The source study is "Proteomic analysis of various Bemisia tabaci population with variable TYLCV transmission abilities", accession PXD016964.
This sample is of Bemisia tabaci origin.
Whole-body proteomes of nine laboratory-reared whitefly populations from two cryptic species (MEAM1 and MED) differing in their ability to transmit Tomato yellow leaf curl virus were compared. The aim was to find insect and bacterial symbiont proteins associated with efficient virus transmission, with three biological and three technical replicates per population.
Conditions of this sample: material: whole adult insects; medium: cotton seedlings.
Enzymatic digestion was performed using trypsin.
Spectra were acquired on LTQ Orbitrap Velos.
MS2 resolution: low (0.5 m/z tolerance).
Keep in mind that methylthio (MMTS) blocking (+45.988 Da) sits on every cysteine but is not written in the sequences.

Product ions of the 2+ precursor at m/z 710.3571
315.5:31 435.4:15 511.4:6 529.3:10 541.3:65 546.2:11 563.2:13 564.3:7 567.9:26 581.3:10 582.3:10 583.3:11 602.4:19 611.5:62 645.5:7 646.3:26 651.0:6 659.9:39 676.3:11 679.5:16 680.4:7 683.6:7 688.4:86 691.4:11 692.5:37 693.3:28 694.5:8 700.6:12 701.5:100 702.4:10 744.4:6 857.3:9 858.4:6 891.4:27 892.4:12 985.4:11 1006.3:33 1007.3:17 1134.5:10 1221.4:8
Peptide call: TPSKDSQLQSNSK (0.99)
Modifications: none
Chemical formula: C57H98N18O24
Calculated mass: 1418.7001 Da
Precursor mass error: -0.3 ppm
Intensity explained: 53%
Bond coverage: 8 of 12
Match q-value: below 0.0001
Organism: Bemisia tabaci
Neutral mass: 1418.700 Da
Order not shown by the fragments: S6-Q7, S10-K13
Peak identities: 435.4 y4; 511.4 b5-H2O; 529.3 b5; 546.2 y5-NH3; 563.2 y5; 567.9 y10++; 602.4 y11-H2O++; 611.5 y11++; 651.0 y12-H2O++; 659.9 y12++; 676.3 y6; 701.5 prec-H2O++; 744.4 b7; 857.3 b8; 858.4 b8 isotope; 891.4 y8; 892.4 y8 isotope; 985.4 b9; 1006.3 y9; 1007.3 y9 isotope; 1134.5 y10